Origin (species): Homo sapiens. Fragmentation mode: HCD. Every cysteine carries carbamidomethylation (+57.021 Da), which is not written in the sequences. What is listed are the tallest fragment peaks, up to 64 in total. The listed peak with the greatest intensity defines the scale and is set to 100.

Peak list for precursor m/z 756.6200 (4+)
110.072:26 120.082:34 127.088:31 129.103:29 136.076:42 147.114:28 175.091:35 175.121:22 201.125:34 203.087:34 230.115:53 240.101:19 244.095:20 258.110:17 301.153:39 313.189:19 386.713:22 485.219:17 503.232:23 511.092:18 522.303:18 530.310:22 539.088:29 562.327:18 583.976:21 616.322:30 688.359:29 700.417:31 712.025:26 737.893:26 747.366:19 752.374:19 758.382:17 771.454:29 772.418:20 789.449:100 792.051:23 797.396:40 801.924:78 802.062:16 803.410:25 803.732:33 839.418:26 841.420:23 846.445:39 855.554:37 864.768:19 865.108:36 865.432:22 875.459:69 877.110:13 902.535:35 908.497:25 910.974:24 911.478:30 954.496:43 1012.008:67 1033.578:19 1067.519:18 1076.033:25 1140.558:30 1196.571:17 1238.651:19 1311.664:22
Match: AMTQALQEQDSAFGAVHAQMHAAVGQLGR (prob. 0.99)
PTMs: none
Elemental formula: C127H203N41O41S2
Monoisotopic mass: 3022.4502 Da
Error: +0.2 ppm
Intensity explained: 54%
Bond coverage: 18 of 28
Protein: Protein PML (PML, P29590)
Peak labels: 110.072 [imm H], 120.082 [imm F], 175.091 [a2], 175.121 [y1], 203.087 [b2], 230.115 [int TQ], 240.101 [int QE-H2O], 244.095 [int QD], 258.110 [int QE], 301.153 [int TQA], 313.189 [int QAL], 485.219 [b5-H2O], 503.232 [b5], 530.310 [y5], 583.976 [y17^3], 616.322 [b6], 688.359 [y13^2], 700.417 [y7], 737.893 [y14^2], 752.374 [precursor-NH3^4], 771.454 [y8], 801.924 [y16^2], 864.768 [y25^3], 865.108 [y25^3 M+1], 875.459 [y17^2], 910.974 [y18^2], 911.478 [y18^2 M+1], 954.496 [y19^2], 1012.008 [y20^2], 1067.519 [y21-NH3^2], 1076.033 [y21^2], 1140.558 [y22^2], 1238.651 [y12]